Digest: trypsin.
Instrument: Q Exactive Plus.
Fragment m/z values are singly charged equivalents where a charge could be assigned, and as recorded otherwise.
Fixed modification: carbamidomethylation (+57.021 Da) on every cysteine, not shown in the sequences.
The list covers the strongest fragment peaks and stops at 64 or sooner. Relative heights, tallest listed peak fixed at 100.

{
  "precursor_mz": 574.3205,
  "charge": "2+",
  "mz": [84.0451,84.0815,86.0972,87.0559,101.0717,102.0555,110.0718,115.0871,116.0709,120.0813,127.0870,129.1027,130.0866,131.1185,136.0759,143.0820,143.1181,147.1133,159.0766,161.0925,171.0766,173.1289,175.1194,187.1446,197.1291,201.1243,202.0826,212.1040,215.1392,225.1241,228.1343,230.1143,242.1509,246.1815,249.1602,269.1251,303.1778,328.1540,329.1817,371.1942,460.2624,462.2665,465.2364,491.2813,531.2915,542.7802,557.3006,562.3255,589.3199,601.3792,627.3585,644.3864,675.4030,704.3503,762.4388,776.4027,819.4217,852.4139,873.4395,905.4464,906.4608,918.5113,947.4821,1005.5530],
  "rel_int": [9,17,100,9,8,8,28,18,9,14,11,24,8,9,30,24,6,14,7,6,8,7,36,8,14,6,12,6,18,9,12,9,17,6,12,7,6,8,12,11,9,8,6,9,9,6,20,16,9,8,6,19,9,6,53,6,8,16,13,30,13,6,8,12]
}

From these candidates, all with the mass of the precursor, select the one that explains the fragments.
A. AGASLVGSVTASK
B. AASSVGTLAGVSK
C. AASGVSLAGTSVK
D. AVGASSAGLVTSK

Candidate C. The matched b and y ions number 1 for A, 6 for B, 9 for C and 4 for D.

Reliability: firm, 99%
Identified fragments: 84.08 (imm. K-NH3) | 86.10 (imm. L/I) | 115.09 (a2+) | 129.10 (y1-H2O+) | 130.09 (y1-NH3+) | 143.08 (b2+) | 147.11 (y1+) | 212.10 (b3-H2O+) | 230.11 (b3+) | 242.15 (int(LAG)) | 246.18 (y2+) | 269.13 (b4-H2O+) | 329.18 (int(SLAG)) | 491.28 (y5+) | 562.33 (y6+) | 675.40 (y7+) | 762.44 (y8+) | 1005.55 (y11+)